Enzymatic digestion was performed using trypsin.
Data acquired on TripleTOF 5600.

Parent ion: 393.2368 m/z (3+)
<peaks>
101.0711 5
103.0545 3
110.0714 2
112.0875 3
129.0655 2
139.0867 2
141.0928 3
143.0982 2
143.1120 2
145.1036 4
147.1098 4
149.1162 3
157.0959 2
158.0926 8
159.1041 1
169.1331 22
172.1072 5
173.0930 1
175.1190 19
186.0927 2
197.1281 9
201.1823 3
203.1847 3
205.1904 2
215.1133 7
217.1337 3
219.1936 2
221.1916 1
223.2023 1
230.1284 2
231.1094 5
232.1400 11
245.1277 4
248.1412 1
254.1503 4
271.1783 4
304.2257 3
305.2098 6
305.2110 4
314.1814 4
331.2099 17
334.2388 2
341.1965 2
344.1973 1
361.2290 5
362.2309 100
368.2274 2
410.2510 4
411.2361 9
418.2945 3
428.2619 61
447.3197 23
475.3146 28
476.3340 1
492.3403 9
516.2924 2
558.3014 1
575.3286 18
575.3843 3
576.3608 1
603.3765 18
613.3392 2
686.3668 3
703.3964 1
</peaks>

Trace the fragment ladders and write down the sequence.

For the precursor at m/z 393.2368 in charge state 3+, the neutral mass is 1176.689 Da.

Starting from water plus a proton (19.018), the y series reads from the C-terminus:
y1 175.1190: +156.1012 = R
y2 232.1400: +57.0210 = G
y? 575.3286: +343.1886 = residues left unassigned
y? 703.3964: +128.0678 = Q
What is left from the last y ion to MH+: 474.30 = a gap that fits A + V, or G + L/I, after taking off the terminal +304.21 (order open)

Starting from a proton (1.007), the b series reads from the N-terminus:
b1 362.2309: +361.2236 = G with the terminal +304.21
b2 475.3146: +113.0837 = L/I
b3 603.3765: +128.0619 = Q

Reading, N- to C-terminus: [iTRAQ8plex]-GLQ<gap 343.1886>GR (unresolved stretches are given as masses). Read L as L or I.

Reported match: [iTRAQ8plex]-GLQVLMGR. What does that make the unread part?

The gap of 343.1886 is VLM, calculated 343.193.
Calculated mass 1176.696 Da; observed 1176.689 Da.

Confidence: secure, 98%
Peaks accounted for:
mz,ion
362.2309,b1
475.3146,b2
447.3197,a2
175.1190,y1
603.3765,b3
575.3286,y5
232.1400,y2
158.0926,y1-17
215.1133,y2-17
101.0711,immonium Q
305.2110,tag ion
686.3668,y6-17
112.0875,immonium R-17
575.3843,a3
334.2388,a1
558.3014,y5-17
344.1973,internal VLM
703.3964,y6